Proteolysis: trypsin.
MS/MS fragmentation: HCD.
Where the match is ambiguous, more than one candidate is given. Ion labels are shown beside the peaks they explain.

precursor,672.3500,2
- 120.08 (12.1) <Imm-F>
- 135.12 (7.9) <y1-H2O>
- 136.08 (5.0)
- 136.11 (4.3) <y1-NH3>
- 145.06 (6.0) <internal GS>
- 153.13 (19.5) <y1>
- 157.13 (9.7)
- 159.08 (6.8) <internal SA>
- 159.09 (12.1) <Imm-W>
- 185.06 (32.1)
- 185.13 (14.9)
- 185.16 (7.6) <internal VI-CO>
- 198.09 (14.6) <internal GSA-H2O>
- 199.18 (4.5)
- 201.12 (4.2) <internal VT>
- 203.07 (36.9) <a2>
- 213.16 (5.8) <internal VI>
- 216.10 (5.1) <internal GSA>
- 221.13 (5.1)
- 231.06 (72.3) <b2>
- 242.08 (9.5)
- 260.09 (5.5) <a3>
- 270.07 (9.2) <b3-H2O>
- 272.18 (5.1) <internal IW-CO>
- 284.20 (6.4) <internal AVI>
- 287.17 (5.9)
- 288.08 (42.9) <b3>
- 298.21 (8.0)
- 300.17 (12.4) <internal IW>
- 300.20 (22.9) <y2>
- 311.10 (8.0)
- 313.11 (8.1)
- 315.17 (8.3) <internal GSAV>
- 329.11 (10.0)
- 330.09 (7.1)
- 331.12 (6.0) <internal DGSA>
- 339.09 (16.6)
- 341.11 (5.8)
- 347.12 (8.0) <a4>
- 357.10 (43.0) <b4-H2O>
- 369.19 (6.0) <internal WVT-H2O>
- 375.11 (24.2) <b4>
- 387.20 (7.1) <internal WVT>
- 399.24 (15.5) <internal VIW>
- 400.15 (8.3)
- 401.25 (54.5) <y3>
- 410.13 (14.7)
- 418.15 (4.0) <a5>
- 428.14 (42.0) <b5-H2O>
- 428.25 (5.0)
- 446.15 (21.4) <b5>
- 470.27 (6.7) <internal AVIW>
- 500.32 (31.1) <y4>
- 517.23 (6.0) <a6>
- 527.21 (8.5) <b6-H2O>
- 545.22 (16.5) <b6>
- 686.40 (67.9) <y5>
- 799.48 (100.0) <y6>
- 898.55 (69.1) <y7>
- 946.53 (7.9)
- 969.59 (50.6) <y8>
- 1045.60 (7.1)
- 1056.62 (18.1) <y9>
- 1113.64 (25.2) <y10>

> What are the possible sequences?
{"DDGSAVIWVTFK[Label:13C(6)]": 0.99}

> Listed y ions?
y1, y2, y3, y4, y5, y6, y7, y8, y9 and y10.